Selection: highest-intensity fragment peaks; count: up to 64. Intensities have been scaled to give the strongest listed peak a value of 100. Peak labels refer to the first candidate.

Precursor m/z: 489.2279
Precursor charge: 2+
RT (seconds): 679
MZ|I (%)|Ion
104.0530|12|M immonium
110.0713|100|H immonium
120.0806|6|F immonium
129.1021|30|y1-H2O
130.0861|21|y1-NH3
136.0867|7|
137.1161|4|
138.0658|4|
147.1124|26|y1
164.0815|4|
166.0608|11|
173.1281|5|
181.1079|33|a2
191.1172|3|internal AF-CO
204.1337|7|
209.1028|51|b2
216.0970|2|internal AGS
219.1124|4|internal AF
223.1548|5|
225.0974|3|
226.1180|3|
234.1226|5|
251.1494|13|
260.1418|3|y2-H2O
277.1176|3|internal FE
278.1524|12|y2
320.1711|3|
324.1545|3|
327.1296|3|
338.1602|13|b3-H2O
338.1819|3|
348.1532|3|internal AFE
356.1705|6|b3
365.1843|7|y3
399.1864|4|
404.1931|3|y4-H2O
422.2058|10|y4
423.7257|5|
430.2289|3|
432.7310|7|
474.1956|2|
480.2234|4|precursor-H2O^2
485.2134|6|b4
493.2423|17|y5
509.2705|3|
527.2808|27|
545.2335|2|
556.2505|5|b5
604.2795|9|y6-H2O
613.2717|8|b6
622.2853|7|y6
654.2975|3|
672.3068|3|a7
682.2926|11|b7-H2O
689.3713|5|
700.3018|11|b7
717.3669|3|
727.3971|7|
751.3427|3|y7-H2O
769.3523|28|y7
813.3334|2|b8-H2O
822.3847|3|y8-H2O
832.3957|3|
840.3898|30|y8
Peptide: HAFEAGSMK, probability 0.99
Mods: none; Chemical formula: C42H64N12O13S; Calculated monoisotopic mass: 976.4437 Da; Precursor mass error: -2.5 ppm; Protein: Serine/threonine-protein kinase Nek1 (NEK1, Q96PY6); Position in protein: 201-209; Organism: Homo sapiens; Residues the ladder does not order: none

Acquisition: Sample: Homo sapiens. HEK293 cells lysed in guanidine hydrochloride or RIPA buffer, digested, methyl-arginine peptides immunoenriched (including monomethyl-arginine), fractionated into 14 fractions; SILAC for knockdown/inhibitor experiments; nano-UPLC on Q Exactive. Conditions of this sample: strain: HEK293; material: cells; extract: total proteome; method: SILAC labelling; fraction: 01. Digestion was done with trypsin. Fragmentation was carried out by HCD.